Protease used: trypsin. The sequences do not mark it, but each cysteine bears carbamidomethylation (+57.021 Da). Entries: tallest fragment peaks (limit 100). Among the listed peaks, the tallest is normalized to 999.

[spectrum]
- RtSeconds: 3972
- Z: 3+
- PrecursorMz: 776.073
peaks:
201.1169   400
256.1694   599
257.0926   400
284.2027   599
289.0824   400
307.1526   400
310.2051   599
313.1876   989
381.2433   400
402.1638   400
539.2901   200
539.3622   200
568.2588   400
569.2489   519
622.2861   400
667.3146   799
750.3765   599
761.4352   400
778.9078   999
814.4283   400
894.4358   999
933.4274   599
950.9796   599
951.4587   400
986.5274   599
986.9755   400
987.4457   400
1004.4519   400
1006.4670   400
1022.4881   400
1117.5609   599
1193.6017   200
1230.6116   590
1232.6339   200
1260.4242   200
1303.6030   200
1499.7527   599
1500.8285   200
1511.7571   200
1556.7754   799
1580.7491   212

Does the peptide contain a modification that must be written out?
The answer is no.

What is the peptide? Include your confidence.
GLIAAICAGPTALLAHEVGFGCK (prob. 99%)

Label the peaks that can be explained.
y2	307.1526
y5	568.2588
y6	667.3146
y8	933.4274
y9	1004.4519
y10	1117.5609
y11	1230.6116
y14	1499.7527
y14(2+)	750.3765
y15	1556.7754
y15(2+)	778.9078
y16(2+)	814.4283
y17(2+)	894.4358
y18(2+)	950.9796
y19(2+)	986.5274
b3	284.2027
b6	539.3622
y9-NH3	987.4457
IAA internal	256.1694

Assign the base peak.
The annotation at m/z 778.9078 is y15(2+), which stands for the last 15 residues (GPTALLAHEVGFGCK), charge 2+.

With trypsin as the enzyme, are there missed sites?
Missed sites: 0.

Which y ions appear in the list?
y2, y5, y6, y8, y9, y10, y11, y14, y15, y16, y17, y18 and y19.